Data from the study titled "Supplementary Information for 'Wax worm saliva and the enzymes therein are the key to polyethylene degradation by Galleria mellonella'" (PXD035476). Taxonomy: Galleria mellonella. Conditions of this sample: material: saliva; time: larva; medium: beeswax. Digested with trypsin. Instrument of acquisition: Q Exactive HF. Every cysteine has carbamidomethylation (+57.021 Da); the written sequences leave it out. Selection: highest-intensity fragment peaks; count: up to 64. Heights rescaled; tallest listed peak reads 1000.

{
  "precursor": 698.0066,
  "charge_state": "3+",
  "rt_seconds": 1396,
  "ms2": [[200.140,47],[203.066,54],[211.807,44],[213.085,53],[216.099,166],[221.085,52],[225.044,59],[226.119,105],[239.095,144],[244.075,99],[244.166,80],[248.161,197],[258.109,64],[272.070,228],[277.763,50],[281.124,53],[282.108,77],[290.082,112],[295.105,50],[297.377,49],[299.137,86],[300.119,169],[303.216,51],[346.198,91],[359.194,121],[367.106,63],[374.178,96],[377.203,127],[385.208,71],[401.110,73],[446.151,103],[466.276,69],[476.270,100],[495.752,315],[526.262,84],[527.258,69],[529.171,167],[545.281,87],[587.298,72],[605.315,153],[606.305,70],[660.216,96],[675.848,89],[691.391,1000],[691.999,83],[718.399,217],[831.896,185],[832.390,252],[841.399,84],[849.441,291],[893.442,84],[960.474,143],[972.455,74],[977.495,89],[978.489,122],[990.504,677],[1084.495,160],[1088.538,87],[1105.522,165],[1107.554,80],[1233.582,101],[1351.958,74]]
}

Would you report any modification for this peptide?
No modifications to list.

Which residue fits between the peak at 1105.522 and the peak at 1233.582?
That is a gap of 128.060, so it matches glutamine (Q) (residue mass 128.059).

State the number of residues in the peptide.
The peptide has 19 residues.

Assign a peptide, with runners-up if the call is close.
QSTLGGLSDQDPSDPQYKR
Match confidence: 0.99

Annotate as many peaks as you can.
203.07 -> internal-SD, 213.09 -> internal-DP, 216.10 -> b2, 226.12 -> internal-PQ, 299.14 -> b3-H2O, 300.12 -> b3-NH3, 303.22 -> y2, 346.20 -> y5 2+, 359.19 -> internal-STLG, 446.15 -> internal-SDQD, 466.28 -> y3, 495.75 -> y8 2+, 526.26 -> b6-H2O, 691.39 -> y5, 692.00 -> parent-H2O 3+, 831.90 -> y15 2+, 841.40 -> b9-H2O, 893.44 -> y7, 990.50 -> y8, 1084.50 -> b11-H2O, 1105.52 -> y9, 1233.58 -> y10
Likely co-fragmented peptide: ECEQMLEVETK [z=2] - 248.16 -> y2, 290.08 -> b2, 377.20 -> y3, 476.27 -> y4, 605.32 -> y5, 718.40 -> y6, 849.44 -> y7, 977.50 -> y8